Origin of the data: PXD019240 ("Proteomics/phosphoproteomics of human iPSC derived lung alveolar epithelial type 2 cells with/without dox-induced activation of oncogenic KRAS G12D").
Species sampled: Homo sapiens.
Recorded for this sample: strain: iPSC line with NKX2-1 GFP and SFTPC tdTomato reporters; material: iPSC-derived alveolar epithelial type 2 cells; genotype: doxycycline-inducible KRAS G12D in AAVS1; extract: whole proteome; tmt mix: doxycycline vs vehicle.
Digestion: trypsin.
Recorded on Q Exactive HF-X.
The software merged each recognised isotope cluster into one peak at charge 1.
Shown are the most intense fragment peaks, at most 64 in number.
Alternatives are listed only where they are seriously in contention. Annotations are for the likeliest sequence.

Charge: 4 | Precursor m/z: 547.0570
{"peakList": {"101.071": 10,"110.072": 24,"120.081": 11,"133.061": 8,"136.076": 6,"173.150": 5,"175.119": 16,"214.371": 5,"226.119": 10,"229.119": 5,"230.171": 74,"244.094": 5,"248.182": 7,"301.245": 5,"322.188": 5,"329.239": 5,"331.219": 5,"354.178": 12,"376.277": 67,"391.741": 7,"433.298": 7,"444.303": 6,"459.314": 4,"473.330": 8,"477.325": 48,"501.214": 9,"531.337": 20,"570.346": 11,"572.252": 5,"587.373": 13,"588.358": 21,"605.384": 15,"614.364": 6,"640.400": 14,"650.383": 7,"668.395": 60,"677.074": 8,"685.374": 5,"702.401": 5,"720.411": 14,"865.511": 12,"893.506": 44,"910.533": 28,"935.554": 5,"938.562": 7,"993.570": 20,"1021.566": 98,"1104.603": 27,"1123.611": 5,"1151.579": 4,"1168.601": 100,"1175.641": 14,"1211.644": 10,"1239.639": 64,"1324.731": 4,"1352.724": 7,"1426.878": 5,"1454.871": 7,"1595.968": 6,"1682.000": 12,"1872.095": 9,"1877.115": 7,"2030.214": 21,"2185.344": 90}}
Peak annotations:
376.277,y1
477.325,y2
605.384,y3
720.411,y4
331.219,b1
444.303,b2
531.337,b3
668.395,b4
893.506,b6
1021.566,b7
1168.601,b8
1239.639,b9
1352.724,b10
459.314,y2-H2O
587.373,y3-H2O
588.358,y3-NH3
702.401,y4-H2O
650.383,b4-H2O
1104.603,b8-CH4SO
1151.579,b8-NH3
1175.641,b9-CH4SO
640.400,a4
865.511,a6
993.570,a7
1211.644,a9
1324.731,a10
226.119,int(PQ)
229.119,int(LD)
244.094,int(DQ)
354.178,int(PQQ)
501.214,int(PQQM[+15.9949])
572.252,int(PQQM[+15.9949]A)
101.071,Q immonium
110.072,H immonium
230.171,intact tag
Top candidate: [+229.1629]-TLSHPQQM[+15.9949]ALLDQTK[+229.1629]
Certainty: very strong
Explained intensity: 72%
Bonds covered: 13 of 14
Protein's organism: Homo sapiens